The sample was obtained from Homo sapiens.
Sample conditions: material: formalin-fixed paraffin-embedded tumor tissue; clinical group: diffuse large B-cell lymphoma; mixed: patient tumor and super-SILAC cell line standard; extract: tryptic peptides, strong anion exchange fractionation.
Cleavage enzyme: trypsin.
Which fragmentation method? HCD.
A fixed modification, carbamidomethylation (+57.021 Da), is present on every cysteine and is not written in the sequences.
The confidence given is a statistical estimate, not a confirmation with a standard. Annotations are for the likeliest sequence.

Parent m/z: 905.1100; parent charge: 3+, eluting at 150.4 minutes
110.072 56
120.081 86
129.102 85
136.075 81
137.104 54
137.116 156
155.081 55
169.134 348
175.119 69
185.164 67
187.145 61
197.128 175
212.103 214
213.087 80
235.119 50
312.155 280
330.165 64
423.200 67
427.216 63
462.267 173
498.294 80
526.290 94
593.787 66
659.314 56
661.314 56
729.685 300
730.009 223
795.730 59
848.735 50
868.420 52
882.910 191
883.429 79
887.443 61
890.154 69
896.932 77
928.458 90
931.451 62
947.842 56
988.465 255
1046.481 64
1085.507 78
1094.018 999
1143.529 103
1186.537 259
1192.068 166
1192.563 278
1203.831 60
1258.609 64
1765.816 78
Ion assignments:
imm(H)	110.072
imm(Y)	136.075
y1	175.119
a2	187.145
b2-H2O	197.128
internal-PN	212.103
internal-DP	213.087
internal-PH	235.119
b3-H2O	312.155
b3	330.165
internal-PNPN	423.200
b4	427.216
y4	462.267
a5	498.294
b5	526.290
y9++	593.787
y14++	882.910
b16-NH3++	896.932
b9-NH3	931.451
y16++	988.465
y18-NH3++	1085.507
y18++	1094.018
y19++	1143.529
y9	1186.537
y20++	1192.068
y20++ 13C	1192.563
Proposed peptide: LTDPVPNPNPHESKPWYYDSLSR isolated at M+1 0.90
Modified residues: none
Chemical formula: C123H178N32O38
Intensity explained: 65%
Source protein: 1-phosphatidylinositol 4,5-bisphosphate phosphodiesterase gamma-2 (PLCG2, P16885)
Protein positions: 631-653
Observed mass: 2712.308 Da (M+1 peak)